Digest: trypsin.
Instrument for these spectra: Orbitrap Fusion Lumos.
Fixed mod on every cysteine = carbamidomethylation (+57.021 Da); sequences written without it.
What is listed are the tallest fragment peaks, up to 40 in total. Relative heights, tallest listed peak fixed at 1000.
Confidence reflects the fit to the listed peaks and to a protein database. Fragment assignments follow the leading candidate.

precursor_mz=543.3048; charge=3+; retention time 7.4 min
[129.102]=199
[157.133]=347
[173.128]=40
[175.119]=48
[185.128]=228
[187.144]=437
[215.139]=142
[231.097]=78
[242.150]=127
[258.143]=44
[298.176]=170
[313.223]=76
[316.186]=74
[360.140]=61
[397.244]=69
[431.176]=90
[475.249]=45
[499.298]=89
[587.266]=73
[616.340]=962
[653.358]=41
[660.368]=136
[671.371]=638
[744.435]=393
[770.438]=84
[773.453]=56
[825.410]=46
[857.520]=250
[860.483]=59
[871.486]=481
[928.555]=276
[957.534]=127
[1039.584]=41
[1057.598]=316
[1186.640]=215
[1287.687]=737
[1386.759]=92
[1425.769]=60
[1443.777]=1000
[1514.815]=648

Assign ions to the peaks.
157.13 [a2], 175.12 [y1], 185.13 [b2], 231.10 [int TE], 242.15 [b3], 258.14 [int GVT], 313.22 [int ALK], 360.14 [int TEE], 431.18 [int TEEA], 616.34 [y6], 744.44 [y7], 857.52 [y8], 928.56 [y9], 1039.58 [y10-H2O], 1057.60 [y10], 1186.64 [y11], 1287.69 [y12], 1386.76 [y13], 1425.77 [y14-H2O], 1443.78 [y14], 1514.82 [y15]

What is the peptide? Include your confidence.
LAGVTEEALKPTAATR
Est. probability: 0.99

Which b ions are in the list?
b2 and b3.

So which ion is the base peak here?
m/z 1443.777 represents y14, namely the last 14 residues (GVTEEALKPTAATR), charge 1+.